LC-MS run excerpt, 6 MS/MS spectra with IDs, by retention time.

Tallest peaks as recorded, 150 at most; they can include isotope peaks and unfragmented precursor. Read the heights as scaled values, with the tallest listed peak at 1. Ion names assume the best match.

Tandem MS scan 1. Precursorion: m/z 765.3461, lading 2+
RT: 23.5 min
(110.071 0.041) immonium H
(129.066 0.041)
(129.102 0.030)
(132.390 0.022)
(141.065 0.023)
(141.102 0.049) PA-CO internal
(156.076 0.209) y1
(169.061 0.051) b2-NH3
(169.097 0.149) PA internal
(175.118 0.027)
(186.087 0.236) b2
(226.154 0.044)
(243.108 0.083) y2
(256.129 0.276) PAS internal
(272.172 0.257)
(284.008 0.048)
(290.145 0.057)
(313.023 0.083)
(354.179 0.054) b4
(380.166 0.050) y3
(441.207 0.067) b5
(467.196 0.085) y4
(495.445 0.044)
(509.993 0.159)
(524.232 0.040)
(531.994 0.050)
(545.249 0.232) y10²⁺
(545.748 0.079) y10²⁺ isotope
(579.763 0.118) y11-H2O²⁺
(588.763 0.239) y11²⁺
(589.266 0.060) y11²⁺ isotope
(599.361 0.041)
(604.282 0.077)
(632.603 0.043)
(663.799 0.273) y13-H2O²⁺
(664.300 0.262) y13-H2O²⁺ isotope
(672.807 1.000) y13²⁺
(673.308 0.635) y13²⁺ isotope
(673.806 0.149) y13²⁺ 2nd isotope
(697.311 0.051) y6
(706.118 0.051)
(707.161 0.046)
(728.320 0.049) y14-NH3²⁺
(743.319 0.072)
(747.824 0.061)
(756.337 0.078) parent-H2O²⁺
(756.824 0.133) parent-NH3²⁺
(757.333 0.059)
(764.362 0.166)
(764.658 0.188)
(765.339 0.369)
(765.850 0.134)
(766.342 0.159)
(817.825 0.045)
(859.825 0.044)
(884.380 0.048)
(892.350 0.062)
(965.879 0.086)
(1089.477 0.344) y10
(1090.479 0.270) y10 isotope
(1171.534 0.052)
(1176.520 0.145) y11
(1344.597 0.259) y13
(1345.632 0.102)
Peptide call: GQPASPSAHMVSHSH
Estimated probability: 0.99
Molecular formula: C63H96N22O21S
Precursor error: -4.2 ppm
Source protein: Transcription cofactor vestigial-like protein 4 (VGLL4, Q14135)
Position in protein: 270-284

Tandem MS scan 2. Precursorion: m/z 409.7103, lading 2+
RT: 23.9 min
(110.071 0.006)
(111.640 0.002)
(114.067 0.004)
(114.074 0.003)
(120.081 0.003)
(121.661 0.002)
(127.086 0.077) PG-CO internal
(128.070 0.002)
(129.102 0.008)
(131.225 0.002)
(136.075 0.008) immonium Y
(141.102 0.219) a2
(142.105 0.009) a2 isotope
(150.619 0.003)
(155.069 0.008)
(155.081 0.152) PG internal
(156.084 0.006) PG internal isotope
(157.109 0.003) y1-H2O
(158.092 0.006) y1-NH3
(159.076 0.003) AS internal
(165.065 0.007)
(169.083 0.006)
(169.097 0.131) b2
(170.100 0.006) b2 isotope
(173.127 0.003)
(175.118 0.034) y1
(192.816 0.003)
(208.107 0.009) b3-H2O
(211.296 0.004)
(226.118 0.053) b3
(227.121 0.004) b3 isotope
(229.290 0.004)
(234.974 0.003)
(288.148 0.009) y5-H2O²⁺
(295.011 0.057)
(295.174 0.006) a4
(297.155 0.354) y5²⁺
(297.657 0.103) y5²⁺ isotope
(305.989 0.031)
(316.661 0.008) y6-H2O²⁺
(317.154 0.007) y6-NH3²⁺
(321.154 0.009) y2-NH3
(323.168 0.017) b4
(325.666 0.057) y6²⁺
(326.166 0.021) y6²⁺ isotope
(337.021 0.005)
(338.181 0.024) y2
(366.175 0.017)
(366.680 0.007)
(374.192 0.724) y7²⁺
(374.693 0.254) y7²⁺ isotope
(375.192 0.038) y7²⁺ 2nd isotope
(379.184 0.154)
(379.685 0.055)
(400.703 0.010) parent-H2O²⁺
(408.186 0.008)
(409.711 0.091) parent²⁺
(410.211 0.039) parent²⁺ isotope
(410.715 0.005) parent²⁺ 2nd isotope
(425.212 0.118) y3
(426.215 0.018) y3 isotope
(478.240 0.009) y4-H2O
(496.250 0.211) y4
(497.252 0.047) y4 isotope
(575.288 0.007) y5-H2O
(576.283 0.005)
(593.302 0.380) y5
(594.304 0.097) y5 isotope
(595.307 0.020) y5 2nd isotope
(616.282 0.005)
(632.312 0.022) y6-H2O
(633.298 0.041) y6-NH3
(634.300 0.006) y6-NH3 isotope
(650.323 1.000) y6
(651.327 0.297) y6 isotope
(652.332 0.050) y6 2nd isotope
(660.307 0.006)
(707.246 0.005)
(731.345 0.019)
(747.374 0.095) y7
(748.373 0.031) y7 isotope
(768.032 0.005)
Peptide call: APGPASYR
Estimated probability: 0.99
Molecular formula: C36H55N11O11
Precursor error: -2.7 ppm
Source protein: Transcription cofactor vestigial-like protein 4 (VGLL4, Q14135)
Position in protein: 189-196

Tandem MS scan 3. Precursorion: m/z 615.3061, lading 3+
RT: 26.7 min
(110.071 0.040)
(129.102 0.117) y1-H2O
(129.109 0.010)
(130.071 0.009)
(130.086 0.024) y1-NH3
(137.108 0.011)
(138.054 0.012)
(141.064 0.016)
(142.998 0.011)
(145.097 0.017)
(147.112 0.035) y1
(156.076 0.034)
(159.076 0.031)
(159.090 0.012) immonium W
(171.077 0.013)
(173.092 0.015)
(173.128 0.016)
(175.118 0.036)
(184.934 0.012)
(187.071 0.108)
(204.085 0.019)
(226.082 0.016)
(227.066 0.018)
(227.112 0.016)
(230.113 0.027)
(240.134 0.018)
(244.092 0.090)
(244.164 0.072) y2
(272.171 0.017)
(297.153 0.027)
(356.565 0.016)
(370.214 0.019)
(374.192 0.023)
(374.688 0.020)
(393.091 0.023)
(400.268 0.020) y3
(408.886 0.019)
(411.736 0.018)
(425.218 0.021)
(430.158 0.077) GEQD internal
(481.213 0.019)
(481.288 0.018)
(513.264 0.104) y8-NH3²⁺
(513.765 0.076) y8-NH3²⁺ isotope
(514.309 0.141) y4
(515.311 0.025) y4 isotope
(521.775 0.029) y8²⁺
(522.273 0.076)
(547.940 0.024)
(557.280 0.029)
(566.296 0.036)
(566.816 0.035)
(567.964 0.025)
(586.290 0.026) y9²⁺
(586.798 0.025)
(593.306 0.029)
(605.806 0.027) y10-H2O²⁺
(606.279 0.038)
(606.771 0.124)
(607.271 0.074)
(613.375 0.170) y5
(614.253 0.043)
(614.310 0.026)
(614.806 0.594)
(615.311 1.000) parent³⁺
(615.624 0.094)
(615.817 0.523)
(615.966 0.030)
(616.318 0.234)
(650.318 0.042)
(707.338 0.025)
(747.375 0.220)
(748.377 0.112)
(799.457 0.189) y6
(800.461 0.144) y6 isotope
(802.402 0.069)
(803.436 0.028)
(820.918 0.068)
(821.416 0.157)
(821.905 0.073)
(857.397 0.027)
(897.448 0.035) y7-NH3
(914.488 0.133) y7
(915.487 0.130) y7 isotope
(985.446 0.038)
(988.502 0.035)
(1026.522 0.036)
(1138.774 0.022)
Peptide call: (+43.01)-GKSRGSGEQDWVNRPK
Estimated probability: 0.99
Molecular formula: C76H122N28O26
Precursor error: -6.5 ppm
Source protein: Interferon regulatory factor 2-binding protein 2 (IRF2BP2, Q7Z5L9)
Position in protein: 288-303

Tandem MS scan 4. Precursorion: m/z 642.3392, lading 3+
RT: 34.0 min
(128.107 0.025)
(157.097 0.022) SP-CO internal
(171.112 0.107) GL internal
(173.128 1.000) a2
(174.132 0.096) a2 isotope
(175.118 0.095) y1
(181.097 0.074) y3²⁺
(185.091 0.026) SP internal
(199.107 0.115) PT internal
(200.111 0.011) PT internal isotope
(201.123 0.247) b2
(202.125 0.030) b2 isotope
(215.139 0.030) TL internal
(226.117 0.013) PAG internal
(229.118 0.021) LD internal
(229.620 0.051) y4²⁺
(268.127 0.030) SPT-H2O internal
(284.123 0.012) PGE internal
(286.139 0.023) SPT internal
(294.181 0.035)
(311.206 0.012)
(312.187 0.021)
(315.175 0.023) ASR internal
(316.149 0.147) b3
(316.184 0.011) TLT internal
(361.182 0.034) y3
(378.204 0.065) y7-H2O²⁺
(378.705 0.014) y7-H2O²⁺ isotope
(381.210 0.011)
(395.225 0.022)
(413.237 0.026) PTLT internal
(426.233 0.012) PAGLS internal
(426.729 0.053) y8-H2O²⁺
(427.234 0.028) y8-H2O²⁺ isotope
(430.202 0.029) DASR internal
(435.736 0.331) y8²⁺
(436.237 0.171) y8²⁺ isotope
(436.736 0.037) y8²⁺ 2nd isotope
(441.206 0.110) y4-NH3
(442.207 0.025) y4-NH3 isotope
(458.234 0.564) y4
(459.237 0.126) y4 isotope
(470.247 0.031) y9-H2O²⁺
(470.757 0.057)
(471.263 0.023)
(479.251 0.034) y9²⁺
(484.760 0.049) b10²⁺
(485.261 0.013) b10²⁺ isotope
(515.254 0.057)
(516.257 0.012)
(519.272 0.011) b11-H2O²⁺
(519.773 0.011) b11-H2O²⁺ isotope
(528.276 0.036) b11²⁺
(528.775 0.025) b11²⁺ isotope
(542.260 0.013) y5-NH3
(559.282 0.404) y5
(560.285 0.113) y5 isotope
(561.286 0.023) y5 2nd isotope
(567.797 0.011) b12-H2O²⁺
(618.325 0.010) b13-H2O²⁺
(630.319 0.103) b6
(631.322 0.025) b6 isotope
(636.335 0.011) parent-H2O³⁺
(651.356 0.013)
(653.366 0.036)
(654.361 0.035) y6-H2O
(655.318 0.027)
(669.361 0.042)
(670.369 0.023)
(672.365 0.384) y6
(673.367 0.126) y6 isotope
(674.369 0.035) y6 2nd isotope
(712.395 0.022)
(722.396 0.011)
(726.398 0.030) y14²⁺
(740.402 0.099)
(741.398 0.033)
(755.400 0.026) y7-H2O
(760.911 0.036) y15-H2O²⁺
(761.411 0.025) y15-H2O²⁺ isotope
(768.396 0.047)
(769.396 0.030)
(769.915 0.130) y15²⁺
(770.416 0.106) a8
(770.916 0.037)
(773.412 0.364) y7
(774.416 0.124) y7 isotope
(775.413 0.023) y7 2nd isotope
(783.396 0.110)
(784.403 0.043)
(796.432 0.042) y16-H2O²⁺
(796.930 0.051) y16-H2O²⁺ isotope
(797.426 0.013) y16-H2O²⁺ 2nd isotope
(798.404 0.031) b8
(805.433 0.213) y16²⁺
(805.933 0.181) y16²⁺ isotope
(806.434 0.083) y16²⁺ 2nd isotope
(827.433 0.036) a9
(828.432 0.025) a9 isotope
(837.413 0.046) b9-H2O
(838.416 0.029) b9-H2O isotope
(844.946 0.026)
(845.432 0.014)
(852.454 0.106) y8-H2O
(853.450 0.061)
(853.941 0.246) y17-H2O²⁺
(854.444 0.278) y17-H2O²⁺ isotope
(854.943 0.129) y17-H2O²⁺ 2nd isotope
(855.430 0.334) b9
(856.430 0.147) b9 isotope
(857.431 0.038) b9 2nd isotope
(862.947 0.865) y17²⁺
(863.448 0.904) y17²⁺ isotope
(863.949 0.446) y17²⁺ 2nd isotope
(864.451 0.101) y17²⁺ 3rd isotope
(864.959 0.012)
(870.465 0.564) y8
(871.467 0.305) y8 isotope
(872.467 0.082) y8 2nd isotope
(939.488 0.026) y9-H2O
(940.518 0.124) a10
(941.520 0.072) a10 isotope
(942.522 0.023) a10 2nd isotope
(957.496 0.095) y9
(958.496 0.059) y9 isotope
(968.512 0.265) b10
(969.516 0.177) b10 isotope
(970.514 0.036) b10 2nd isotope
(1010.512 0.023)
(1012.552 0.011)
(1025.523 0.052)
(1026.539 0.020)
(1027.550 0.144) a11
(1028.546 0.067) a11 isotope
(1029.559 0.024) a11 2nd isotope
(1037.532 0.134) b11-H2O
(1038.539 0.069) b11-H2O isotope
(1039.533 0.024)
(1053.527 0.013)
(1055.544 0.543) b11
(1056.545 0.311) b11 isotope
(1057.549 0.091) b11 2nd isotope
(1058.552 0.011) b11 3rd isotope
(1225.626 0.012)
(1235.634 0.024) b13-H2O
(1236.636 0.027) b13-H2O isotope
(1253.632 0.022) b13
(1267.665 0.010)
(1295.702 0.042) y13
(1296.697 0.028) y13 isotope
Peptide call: SLDASRPAGLSPTLTPGER
Estimated probability: 0.99
Molecular formula: C81H137N25O29
Precursor error: -2.9 ppm
Source protein: Transcription cofactor vestigial-like protein 4 (VGLL4, Q14135)
Position in protein: 139-157

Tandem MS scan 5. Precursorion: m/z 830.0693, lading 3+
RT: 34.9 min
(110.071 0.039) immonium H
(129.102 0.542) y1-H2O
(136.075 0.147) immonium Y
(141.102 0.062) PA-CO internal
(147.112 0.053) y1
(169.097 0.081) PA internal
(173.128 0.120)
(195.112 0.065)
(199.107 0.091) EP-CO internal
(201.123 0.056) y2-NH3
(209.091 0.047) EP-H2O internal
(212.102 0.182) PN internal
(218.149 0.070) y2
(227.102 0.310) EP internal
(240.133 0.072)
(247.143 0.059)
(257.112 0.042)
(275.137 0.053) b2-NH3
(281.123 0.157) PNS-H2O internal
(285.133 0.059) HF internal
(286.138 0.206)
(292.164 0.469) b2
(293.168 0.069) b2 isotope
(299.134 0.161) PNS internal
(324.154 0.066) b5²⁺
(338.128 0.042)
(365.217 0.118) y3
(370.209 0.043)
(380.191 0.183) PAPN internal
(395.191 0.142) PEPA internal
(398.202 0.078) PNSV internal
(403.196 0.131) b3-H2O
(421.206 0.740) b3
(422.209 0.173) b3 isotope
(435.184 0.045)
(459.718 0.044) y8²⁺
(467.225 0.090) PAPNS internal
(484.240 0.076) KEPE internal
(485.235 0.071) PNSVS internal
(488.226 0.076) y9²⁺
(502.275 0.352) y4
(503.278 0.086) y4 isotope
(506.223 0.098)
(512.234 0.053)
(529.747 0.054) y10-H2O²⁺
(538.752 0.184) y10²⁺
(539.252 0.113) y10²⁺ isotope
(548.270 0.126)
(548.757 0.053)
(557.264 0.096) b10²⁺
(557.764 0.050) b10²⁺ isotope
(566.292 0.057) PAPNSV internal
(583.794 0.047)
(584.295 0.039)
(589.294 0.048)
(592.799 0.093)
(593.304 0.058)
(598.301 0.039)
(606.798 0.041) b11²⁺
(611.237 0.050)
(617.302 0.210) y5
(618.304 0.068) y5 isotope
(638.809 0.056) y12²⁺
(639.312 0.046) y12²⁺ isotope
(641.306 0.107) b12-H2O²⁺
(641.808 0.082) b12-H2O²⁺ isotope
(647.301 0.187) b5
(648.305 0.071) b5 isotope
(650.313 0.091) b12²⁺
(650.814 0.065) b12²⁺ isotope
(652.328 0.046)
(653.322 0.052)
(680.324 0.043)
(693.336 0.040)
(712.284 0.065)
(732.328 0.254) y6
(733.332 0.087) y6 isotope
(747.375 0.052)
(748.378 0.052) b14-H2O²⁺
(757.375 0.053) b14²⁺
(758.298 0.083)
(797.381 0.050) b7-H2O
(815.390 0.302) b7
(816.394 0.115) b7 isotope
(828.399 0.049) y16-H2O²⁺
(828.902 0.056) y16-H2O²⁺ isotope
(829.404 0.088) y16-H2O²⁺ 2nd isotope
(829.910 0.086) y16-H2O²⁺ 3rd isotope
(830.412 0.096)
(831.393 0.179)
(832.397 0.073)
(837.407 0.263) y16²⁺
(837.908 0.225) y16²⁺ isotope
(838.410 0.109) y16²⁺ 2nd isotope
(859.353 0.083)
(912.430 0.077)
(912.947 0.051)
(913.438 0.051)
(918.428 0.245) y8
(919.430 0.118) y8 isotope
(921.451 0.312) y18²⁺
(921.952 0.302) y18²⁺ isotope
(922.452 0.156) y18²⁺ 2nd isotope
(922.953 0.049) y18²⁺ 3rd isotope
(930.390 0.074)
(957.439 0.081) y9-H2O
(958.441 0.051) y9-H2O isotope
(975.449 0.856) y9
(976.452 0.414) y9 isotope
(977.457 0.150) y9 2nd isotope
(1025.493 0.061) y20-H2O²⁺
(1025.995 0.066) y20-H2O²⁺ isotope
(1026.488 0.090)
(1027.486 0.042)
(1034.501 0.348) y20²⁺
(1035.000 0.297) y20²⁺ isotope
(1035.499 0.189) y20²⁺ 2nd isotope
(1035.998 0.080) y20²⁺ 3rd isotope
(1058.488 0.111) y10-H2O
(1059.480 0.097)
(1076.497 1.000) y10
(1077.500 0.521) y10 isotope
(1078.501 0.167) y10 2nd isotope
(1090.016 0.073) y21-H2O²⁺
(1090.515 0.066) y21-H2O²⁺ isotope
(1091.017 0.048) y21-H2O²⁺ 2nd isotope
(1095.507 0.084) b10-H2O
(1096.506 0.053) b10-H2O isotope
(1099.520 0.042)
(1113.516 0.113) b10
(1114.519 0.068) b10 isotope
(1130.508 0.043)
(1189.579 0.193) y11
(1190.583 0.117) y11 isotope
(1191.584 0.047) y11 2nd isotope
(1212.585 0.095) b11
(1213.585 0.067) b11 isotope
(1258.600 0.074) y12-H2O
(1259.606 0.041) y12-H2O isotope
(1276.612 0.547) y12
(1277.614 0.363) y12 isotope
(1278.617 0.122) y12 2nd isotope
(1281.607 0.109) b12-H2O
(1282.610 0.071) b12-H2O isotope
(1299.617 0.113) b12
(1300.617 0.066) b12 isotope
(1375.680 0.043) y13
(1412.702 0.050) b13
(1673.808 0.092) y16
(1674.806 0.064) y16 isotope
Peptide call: YKEPEPAPNSVSITGSVDDHFAK
Estimated probability: 0.99
Molecular formula: C110H166N28O38
Precursor error: -2.3 ppm
Source protein: Transcription cofactor vestigial-like protein 4 (VGLL4, Q14135)
Position in protein: 221-243

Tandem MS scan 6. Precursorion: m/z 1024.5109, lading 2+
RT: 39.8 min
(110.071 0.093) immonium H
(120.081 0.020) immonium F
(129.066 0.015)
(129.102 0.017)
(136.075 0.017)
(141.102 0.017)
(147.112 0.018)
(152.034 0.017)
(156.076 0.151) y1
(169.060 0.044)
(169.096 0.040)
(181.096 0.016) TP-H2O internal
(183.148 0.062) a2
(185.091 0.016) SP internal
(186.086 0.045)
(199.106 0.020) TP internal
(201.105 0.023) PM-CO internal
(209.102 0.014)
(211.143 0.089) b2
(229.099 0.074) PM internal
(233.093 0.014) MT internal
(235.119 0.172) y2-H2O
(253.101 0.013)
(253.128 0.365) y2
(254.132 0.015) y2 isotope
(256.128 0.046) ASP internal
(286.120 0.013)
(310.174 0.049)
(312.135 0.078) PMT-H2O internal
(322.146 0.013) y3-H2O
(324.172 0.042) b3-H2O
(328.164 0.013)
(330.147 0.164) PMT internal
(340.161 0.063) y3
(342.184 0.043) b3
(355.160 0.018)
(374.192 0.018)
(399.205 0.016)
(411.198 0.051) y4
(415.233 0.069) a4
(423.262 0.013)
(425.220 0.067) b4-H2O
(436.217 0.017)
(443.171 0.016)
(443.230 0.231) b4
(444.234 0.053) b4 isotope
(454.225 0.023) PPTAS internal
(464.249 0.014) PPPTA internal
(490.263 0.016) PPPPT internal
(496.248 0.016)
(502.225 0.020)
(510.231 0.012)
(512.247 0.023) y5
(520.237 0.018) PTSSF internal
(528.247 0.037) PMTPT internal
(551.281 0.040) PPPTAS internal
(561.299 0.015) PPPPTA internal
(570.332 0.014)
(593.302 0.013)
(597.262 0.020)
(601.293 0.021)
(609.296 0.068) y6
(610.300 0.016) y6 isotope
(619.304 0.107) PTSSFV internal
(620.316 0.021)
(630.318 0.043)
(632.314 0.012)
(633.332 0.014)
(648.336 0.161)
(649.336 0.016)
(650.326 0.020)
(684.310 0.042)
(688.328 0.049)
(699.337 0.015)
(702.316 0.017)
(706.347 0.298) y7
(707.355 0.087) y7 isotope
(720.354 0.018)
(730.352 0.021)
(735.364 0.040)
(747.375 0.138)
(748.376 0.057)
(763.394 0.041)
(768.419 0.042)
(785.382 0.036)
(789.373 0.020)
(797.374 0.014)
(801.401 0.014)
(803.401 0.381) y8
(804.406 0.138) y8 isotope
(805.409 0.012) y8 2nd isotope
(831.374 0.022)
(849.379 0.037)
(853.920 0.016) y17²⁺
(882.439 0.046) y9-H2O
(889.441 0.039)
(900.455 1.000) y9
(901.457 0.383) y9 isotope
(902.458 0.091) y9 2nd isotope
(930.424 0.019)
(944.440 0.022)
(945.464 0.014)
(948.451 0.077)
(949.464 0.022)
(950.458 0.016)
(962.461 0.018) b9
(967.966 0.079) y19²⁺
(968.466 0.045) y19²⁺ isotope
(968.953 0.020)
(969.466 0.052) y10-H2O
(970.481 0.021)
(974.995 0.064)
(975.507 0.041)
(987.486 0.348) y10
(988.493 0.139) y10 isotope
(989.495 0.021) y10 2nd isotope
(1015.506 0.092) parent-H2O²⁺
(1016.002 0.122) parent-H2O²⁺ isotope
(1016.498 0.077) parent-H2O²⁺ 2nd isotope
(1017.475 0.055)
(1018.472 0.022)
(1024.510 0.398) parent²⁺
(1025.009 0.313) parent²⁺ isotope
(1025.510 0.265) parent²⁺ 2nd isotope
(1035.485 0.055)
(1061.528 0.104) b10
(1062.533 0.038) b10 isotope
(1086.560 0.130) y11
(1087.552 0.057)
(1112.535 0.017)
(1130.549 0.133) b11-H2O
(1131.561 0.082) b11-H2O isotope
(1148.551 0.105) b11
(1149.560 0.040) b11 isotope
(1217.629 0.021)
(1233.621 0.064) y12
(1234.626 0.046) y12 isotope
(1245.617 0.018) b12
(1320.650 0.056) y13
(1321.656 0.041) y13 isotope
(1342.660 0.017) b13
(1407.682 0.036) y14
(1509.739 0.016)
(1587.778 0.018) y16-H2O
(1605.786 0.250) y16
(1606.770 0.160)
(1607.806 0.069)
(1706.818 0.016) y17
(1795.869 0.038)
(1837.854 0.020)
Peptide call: IPMTPTSSFVSPPPPTASPH
Estimated probability: 0.99
Molecular formula: C93H142N22O28S
Precursor error: -0.6 ppm
Source protein: Interferon regulatory factor 2-binding protein 2 (IRF2BP2, Q7Z5L9)
Position in protein: 389-408

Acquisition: Species sampled: Homo sapiens. Fragmentation | HCD.